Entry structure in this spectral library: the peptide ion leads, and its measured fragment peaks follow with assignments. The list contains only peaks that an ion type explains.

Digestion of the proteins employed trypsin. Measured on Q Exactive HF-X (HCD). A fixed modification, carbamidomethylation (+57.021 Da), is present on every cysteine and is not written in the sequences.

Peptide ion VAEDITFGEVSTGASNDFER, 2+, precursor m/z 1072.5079
m_z: 143.1198, height: 10, ann: a2
m_z: 171.1154, height: 27, ann: b2
m_z: 175.1214, height: 17, ann: y1
m_z: 201.1262, height: 7, ann: DI-28 internal
m_z: 229.1218, height: 10, ann: DI internal
m_z: 245.0792, height: 10, ann: ED internal
m_z: 300.1589, height: 11, ann: b3
m_z: 316.1183, height: 24, ann: AED internal
m_z: 415.1874, height: 56, ann: b4
m_z: 419.2315, height: 11, ann: ITFG internal
m_z: 429.2024, height: 19, ann: AEDI internal
m_z: 451.2370, height: 21, ann: y3
m_z: 500.2784, height: 32, ann: a5
m_z: 528.2720, height: 17, ann: b5
m_z: 566.2676, height: 8, ann: y4
m_z: 611.3107, height: 17, ann: b6-18
m_z: 629.3279, height: 16, ann: b6
m_z: 758.3864, height: 11, ann: b7-18
m_z: 767.3442, height: 25, ann: y6
m_z: 815.4056, height: 7, ann: b8-18
m_z: 838.3807, height: 13, ann: y7
m_z: 895.4030, height: 42, ann: y8
m_z: 962.4651, height: 14, ann: b9
m_z: 996.4493, height: 33, ann: y9
m_z: 1061.5229, height: 7, ann: b10
m_z: 1063.4985, height: 13, ann: prec-18^2
m_z: 1083.4861, height: 100, ann: y10
m_z: 1182.5542, height: 55, ann: y11
m_z: 1311.5991, height: 24, ann: y12
m_z: 1368.6217, height: 98, ann: y13
m_z: 1515.6917, height: 53, ann: y14
m_z: 1616.7408, height: 51, ann: y15
Probability correct: 99%

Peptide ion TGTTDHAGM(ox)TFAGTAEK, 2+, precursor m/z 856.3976
m_z: 110.0732, height: 6, ann: imm(H)
m_z: 129.1037, height: 12, ann: y1-18
m_z: 130.0881, height: 11, ann: y1-17
m_z: 147.1149, height: 26, ann: y1
m_z: 159.0788, height: 4, ann: b2
m_z: 258.1478, height: 12, ann: y2-18
m_z: 276.1586, height: 14, ann: y2
m_z: 347.1957, height: 17, ann: y3
m_z: 448.2491, height: 6, ann: y4
m_z: 458.1908, height: 5, ann: b5-18
m_z: 476.2051, height: 6, ann: b5
m_z: 505.2694, height: 22, ann: y5
m_z: 576.3057, height: 11, ann: y6
m_z: 585.2669, height: 8, ann: a6
m_z: 595.2552, height: 7, ann: b6-18
m_z: 613.2679, height: 22, ann: b6
m_z: 618.7939, height: 13, ann: y12^2
m_z: 656.3075, height: 5, ann: a7
m_z: 666.2917, height: 4, ann: b7-18
m_z: 674.2885, height: 4, ann: b14-18^2
m_z: 684.3020, height: 21, ann: b7
m_z: 726.8257, height: 7, ann: y14^2
m_z: 777.3594, height: 6, ann: y15^2
m_z: 824.3975, height: 100, ann: prec-64^2
m_z: 847.3967, height: 26, ann: prec-18^2
m_z: 847.8881, height: 30, ann: prec-17^2
m_z: 888.3601, height: 4, ann: b9
m_z: 964.4805, height: 11, ann: y10-64
m_z: 1028.4780, height: 12, ann: y10
m_z: 1035.5199, height: 9, ann: y11-64
m_z: 1099.5254, height: 15, ann: y11
m_z: 1118.4867, height: 4, ann: b11-18
m_z: 1143.5149, height: 4, ann: b12-64
m_z: 1207.5127, height: 7, ann: b12
m_z: 1236.5862, height: 5, ann: y12
Probability correct: 99%

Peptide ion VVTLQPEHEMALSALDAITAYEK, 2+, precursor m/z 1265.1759
m_z: 101.0727, height: 20, ann: imm(Q)
m_z: 129.1039, height: 21, ann: y1-18
m_z: 147.1147, height: 33, ann: y1
m_z: 187.1467, height: 20, ann: TL-28 internal
m_z: 199.1472, height: 25, ann: b2
m_z: 215.1427, height: 31, ann: TL internal
m_z: 242.1533, height: 20, ann: LQ internal
m_z: 276.1592, height: 28, ann: y2
m_z: 282.1855, height: 29, ann: b3-18
m_z: 300.1956, height: 71, ann: b3
m_z: 343.2036, height: 45, ann: TLQ internal
m_z: 395.2714, height: 52, ann: b4-18
m_z: 413.2813, height: 32, ann: b4
m_z: 439.2257, height: 54, ann: y3
m_z: 442.2714, height: 33, ann: VTLQ internal
m_z: 510.2645, height: 43, ann: y4
m_z: 541.3458, height: 39, ann: b5
m_z: 611.3121, height: 100, ann: y5
m_z: 724.3924, height: 20, ann: y6
m_z: 795.4337, height: 53, ann: y7
m_z: 904.4933, height: 20, ann: b8
m_z: 910.4628, height: 33, ann: y8
m_z: 994.9998, height: 88, ann: y18^2
m_z: 1033.5510, height: 27, ann: b9
m_z: 1050.5186, height: 46, ann: y19-17^2
m_z: 1094.5811, height: 22, ann: y10
m_z: 1115.5809, height: 24, ann: y20^2
m_z: 1164.5881, height: 27, ann: b10
m_z: 1166.1019, height: 33, ann: y21^2
m_z: 1181.6250, height: 52, ann: y11
m_z: 1235.6244, height: 31, ann: b11
m_z: 1294.7065, height: 23, ann: y12
m_z: 1348.7146, height: 30, ann: b12
m_z: 1365.7368, height: 22, ann: y13
m_z: 1496.7896, height: 25, ann: y14
m_z: 1625.8215, height: 20, ann: y15
m_z: 1988.9930, height: 51, ann: y18
Probability correct: 90%

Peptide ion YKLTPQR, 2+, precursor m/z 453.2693
m_z: 136.0778, height: 36, ann: imm(Y)
m_z: 175.1215, height: 36, ann: y1
m_z: 275.1416, height: 7, ann: b2-17
m_z: 292.1706, height: 18, ann: b2
m_z: 371.7371, height: 20, ann: y6^2
m_z: 400.2372, height: 22, ann: y3
m_z: 501.2847, height: 29, ann: y4
m_z: 596.3627, height: 7, ann: y5-18
m_z: 614.3709, height: 100, ann: y5
m_z: 731.4170, height: 8, ann: b6
Probability correct: 98%